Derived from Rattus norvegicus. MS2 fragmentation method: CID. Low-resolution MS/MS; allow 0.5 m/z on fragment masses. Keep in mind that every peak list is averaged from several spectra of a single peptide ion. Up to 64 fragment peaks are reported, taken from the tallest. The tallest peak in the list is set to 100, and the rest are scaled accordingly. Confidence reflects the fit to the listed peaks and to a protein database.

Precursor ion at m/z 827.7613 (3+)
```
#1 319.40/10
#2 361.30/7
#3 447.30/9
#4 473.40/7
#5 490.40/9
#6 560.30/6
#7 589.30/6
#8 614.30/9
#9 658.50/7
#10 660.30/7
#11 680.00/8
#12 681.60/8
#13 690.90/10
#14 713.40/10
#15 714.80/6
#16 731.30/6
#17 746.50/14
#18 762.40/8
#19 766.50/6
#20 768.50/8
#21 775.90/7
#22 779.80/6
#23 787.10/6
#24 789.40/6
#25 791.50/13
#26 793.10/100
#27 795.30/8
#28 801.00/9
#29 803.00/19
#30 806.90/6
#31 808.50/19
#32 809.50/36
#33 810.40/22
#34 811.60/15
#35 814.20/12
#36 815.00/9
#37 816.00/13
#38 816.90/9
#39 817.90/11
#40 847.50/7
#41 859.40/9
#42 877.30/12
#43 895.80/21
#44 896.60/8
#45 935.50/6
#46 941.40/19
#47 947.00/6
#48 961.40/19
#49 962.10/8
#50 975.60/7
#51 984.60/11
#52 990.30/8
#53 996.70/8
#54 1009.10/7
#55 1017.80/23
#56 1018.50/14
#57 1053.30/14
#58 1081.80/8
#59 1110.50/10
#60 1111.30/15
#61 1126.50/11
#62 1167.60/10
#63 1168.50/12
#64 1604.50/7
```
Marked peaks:
  447.30 y4
  560.30 y5
  714.80 y12²⁺
  746.50 b14²⁺
  762.40 y13-H2O²⁺
  803.00 b15²⁺
  877.30 y7
  895.80 b16²⁺
  961.40 b17²⁺
  984.60 y17²⁺
  990.30 y8
  1009.10 b18-H2O²⁺
  1017.80 b18²⁺
  1053.30 b10
  1081.80 b19²⁺
  1110.50 b20²⁺
  1168.50 b21²⁺
  1604.50 b15
Possible sequences:
- ALAEEPQNSLPDIIIWMLQGDK [highly likely, 90%]
Modified residues: none; Chemical formula: C111H177N27O35S; Bond coverage: 10 of 21